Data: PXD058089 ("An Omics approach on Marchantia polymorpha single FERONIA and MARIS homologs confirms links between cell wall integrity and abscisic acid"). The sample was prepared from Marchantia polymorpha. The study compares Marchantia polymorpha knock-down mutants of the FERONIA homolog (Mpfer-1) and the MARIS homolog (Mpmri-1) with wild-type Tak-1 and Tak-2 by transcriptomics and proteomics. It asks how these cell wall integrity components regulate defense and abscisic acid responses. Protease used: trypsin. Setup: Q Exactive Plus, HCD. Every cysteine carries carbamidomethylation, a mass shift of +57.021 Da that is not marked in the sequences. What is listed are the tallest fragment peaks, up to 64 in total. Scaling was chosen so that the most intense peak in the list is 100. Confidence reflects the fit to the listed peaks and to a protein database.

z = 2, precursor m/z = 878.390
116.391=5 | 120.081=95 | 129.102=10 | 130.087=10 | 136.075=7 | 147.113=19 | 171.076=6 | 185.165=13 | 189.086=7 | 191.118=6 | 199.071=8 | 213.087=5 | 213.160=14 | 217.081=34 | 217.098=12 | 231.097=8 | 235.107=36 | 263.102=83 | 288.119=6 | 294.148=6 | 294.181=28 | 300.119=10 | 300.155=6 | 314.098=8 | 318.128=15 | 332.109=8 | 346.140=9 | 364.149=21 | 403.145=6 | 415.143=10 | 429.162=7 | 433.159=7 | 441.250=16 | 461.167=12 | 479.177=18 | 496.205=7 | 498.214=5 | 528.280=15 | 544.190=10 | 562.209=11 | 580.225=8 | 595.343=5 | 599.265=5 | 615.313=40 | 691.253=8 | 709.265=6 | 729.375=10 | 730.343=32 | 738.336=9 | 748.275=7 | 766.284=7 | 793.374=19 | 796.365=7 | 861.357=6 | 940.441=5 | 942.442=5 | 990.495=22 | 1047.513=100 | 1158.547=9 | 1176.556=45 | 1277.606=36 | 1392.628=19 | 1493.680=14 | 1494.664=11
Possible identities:
  FDTDTEGIFDSSFFK, probability 0.99
Explained intensity: 83%
Bond coverage: 12 of 14
Protein: Ubiquitin-activating enzyme E1 C-terminal domain-containing protein (AXG93_2036s1040, A0A176VYH8)
Residues: 589-603
Protein's organism: Marchantia polymorpha
Precursor neutral mass: 1754.765 Da
Marked peaks:
120.08  imm F
129.10  y1-H2O
130.09  y1-NH3
147.11  y1
189.09  internal-DT-CO
199.07  internal-DT-H2O
213.09  internal-TE-H2O
217.08  internal-DT
231.10  internal-TE
235.11  a2
263.10  b2
288.12  internal-TEG
294.18  y2
300.12  internal-TDT-H2O
300.16  internal-EGI
314.10  internal-DTD-H2O
318.13  internal-TDT
332.11  internal-DTD
346.14  b3-H2O
364.15  b3
403.15  internal-DTEG
433.16  internal-DTDT
441.25  y3
461.17  b4-H2O
479.18  b4
528.28  y4
562.21  b5-H2O
580.23  b5
615.31  y5
691.25  b6-H2O
709.27  b6
730.34  y6
738.34  y13-H2O(2+)
748.28  b7-H2O
766.28  b7
861.36  b8-H2O
990.50  y8
1047.51  y9
1158.55  y10-H2O
1176.56  y10
1277.61  y11
1392.63  y12
1493.68  y13